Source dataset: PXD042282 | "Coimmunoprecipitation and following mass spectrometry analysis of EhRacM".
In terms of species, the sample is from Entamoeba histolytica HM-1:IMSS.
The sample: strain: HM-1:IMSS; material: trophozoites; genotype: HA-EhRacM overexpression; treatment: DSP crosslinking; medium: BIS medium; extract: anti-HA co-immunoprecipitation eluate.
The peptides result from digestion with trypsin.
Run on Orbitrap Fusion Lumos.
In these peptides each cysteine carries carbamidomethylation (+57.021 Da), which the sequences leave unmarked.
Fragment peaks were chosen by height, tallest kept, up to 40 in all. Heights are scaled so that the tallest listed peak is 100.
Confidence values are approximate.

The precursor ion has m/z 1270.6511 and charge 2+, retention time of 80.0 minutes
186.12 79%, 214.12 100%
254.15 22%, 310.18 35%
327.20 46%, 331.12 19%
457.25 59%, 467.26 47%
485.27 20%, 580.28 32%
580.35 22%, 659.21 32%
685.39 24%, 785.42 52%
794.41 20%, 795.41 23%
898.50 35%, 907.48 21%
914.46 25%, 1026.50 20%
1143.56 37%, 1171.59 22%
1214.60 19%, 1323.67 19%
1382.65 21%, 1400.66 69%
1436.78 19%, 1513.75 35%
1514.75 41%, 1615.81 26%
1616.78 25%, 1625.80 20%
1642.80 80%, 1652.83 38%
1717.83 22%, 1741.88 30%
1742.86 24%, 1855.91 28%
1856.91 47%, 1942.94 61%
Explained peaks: y2 310.18, y3 457.25, y6 785.42, y7 914.46, y9 1143.56, y10 1214.60, y12 1400.66, y13 1513.75, y14 1642.80, y15 1741.88, y16 1855.91, y17 1942.94, b2 214.12, b3 327.20, b5 485.27, b7 685.39, b9 898.50, b18 1856.91, y12-18 1382.65, y14-17 1625.80, b5-18 467.26, b6-18 580.35, a2 186.12, y13 M+1 1514.75
Candidates:
  NVIGTLSNVEIEGATQETNIFYK	99%
PTMs: none; Molecular formula: C112H178N28O39; Mass error: +2.8 ppm; Explained intensity: 73%; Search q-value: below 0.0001